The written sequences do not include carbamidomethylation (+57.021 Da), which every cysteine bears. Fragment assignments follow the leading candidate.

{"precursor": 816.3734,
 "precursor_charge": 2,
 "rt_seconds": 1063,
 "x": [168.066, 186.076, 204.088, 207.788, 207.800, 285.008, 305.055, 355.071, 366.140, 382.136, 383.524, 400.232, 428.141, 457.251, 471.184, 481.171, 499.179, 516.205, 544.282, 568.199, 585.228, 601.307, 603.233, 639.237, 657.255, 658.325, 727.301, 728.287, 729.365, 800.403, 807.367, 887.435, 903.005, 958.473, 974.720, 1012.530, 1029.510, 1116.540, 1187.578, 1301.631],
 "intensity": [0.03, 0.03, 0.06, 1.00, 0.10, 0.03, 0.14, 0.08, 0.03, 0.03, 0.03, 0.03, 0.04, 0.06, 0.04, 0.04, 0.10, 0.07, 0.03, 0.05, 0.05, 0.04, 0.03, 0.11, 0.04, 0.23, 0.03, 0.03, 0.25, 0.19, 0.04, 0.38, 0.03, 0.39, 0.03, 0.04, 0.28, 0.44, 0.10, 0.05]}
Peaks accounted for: y3 at 400.232 | y4 at 457.251 | y5 at 544.282 | y6 at 601.307 | y7 at 658.325 | y8 at 729.365 | y9 at 800.403 | y10 at 887.435 | y11 at 958.473 | y12 at 1029.510 | y13 at 1116.540 | y14 at 1187.578 | y15 at 1301.631 | b6 at 516.205 | b7 at 603.233 | b5-NH3 at 428.141 | b6-NH3 at 499.179 | b7-H2O at 585.228 | b8-NH3 at 657.255 | b9-H2O at 727.301 | b9-NH3 at 728.287 | p-H2O^2 at 807.367
Plausible peptides:
1) GGTDNASAASAAGGSGPQR, probability 0.99
Modified residues: none
Elemental formula: C62H102N24O28
Matched intensity: 60%
Species: Mus musculus
Order not shown by the fragments: G1-D4, P17-R19

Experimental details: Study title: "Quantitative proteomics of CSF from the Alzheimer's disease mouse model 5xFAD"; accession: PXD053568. Taxon: Mus musculus. Recorded for this sample: material: cerebrospinal fluid. The digesting enzyme was trypsin. Instrument = Q Exactive HF; fragmentation = HCD.